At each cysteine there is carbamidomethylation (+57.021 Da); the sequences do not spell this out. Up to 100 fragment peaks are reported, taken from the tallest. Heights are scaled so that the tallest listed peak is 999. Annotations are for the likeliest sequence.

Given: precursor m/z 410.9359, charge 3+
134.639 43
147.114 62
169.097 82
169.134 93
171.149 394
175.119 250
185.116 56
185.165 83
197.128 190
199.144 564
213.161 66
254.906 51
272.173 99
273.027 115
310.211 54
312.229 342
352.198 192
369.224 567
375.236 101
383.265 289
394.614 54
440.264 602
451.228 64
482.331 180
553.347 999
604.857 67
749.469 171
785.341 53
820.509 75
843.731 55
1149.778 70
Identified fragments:
y_1 +R	175.119
y_2 +P	272.173
y_3 +P	369.224
y_3++	185.116
y_4 +A	440.264
y_5 +L	553.347
y_7 +PV	749.469
y_7++	375.236
y_8 +A	820.509
b_2 +VV	199.144
b_3 +L	312.229
b_5 +VA	482.331
y_3-NH3	352.198
a_2	171.149
int AP	169.097
int PV-CO	169.134
int VL-CO	185.165
int PV	197.128
int VL	213.161
int PVL	310.211
int VLVA	383.265
Hits:
1. VVLVAPVLAPPR | 0.99
Modifications: none; Formula: C59H103N15O13; Calculated mass: 1229.7860 Da; Bonds covered: 9 of 11; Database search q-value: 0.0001; Source protein: Glycine-rich protein DOT1-like (LOC113496710, A0A7E5VU01); Taxon: Trichoplusia ni; Order not fixed by the main ion series: P6-V7

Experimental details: The study's record names Spodoptera frugiperda and Trichoplusia ni. Sample conditions: strain: High Five; material: cells; extract: tryptic peptides, high pH reversed-phase prefractionated; method: MaxQuant Andromeda peak list, HCD FTMS. Cleavage enzyme: trypsin. Peaks come from MaxQuant's processed lists, in which most multiply charged fragments are given as 1+.